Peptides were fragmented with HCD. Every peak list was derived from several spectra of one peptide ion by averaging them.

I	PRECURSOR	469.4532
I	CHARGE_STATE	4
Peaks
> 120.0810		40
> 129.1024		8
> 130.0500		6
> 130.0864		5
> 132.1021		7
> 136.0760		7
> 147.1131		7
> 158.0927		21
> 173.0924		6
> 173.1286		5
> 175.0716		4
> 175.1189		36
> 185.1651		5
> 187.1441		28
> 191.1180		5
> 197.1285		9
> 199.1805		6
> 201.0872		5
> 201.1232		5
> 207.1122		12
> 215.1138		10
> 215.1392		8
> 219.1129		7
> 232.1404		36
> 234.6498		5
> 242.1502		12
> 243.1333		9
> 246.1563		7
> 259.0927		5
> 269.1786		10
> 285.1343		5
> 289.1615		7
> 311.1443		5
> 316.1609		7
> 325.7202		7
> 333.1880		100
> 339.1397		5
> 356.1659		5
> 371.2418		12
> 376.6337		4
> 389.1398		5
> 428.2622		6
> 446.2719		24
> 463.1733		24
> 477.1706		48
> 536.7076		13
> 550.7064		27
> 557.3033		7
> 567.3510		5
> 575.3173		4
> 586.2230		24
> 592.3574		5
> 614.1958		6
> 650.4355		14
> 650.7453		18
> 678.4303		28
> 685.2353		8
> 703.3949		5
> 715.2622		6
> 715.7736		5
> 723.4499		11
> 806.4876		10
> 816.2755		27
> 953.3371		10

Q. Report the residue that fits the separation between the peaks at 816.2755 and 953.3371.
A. gap=137.0616; residue=histidine (H); residue mass=137.0589

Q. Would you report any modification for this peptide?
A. Yes. To be listed: carbamidomethylation on C5.

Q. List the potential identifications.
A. GGSHC(cam)DAMHFAEELTGR - 99%

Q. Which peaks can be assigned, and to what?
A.
  333.1880 y3
  477.1706 b9++
  120.0810 imm(F)
  175.1189 y1
  232.1404 y2
  187.1441 int LT-CO
  816.2755 b8
  550.7064 b10++
  446.2719 y4
  586.2230 b11++
  158.0927 y1-NH3
  650.7453 b12++
  953.3371 b9
  215.1138 y2-NH3
  243.1333 int EL
  197.1285 int LT-H2O
  215.1392 int LT
  685.2353 b7
  219.1129 int FA
  557.3033 y5-H2O
  316.1609 y3-NH3
  173.0924 int AE-CO
  428.2622 y4-H2O
  715.2622 b13++
  614.1958 b6
  191.1180 int FA-CO
  715.7736 b13++ iso1
  259.0927 int EE
  356.1659 int HFA
  201.0872 int AE
  339.1397 b4
  285.1343 int HF
  311.1443 a4
  575.3173 y5

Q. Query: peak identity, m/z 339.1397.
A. At m/z 339.1397: b4, corresponding to the first 4 residues (GGSH), charge 1+.

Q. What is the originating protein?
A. Phosphoheptose isomerase (gmhA, P63224), residues 53 to 69.

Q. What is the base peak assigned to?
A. The identity of the m/z 333.1880 peak is y3: the last 3 residues (TGR), charge 1+.